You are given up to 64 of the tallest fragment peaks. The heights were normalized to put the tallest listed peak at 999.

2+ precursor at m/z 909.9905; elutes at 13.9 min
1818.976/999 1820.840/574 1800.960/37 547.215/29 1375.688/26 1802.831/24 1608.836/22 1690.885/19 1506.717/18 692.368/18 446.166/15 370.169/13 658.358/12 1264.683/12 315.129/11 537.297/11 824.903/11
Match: PLGTSVHNIEIRPGSGGK (low, 60%)
Matched peaks:
b6-H2O 537.297
y7 658.358
b7 692.368
y12 1264.683
y16 1608.836
precursor 1818.976

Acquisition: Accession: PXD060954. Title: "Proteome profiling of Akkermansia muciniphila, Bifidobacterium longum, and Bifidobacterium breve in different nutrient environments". Biological source: Akkermansia muciniphila ATCC BAA-835. Recorded for this sample: strain: ATCC BAA-835; treatment: monoculture; medium: BHI base medium; material: cell pellet; time: 24 h. Digestion was done with trypsin. Mass spectrometer: timsTOF Pro.